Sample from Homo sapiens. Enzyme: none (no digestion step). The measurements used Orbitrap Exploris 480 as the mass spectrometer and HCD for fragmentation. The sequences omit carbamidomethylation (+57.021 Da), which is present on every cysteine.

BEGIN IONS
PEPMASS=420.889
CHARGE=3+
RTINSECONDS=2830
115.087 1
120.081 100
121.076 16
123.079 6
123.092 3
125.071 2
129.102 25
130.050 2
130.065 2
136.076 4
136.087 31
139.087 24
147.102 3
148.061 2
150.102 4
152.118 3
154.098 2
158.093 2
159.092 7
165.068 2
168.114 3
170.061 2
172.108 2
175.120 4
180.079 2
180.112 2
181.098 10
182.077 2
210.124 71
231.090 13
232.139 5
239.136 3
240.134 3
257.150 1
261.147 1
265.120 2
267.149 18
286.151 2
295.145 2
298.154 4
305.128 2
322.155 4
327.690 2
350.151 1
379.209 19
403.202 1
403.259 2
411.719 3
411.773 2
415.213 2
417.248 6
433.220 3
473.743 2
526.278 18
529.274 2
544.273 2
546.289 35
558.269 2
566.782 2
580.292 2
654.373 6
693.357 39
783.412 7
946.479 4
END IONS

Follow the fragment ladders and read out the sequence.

Precursor at m/z 420.889 and 3+, hence neutral mass 1259.645 Da.

y ladder from the C-terminus, baseline water + proton = 19.018:
y1 175.120: +156.102 = R
y2 232.139: +57.019 = G
y3 379.209: +147.070 = F
y4 526.278: +147.069 = F
y5 654.373: +128.095 = K
y6 783.412: +129.039 = E
y7 946.479: +163.067 = Y
Subtract the last y ion from the whole peptide (MH+): 314.17 = possibly K + W

These singly charged ions give only part of the sequence: <gap 314.17>YEKFFGR.

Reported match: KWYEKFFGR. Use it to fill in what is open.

Gap 314.17 -> KW (314.174)
Total: 1259.645 Da calculated, 1259.645 Da from the precursor.

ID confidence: very high, 99%
Fragment matches:
| m/z | ion |
|---|---|
| 120.081 | F immonium |
| 136.076 | Y immonium |
| 158.093 | b2(2+) |
| 159.092 | W immonium |
| 175.120 | y1 |
| 232.139 | y2 |
| 295.145 | b4-H2O(2+) |
| 298.154 | b2-NH3 |
| 327.690 | y5(2+) |
| 379.209 | y3 |
| 415.213 | prec-NH3(3+) |
| 433.220 | b6-NH3(2+) |
| 473.743 | y7(2+) |
| 526.278 | y4 |
| 558.269 | y8-NH3(2+) |
| 566.782 | y8(2+) |
| 654.373 | y5 |
| 783.412 | y6 |
| 946.479 | y7 |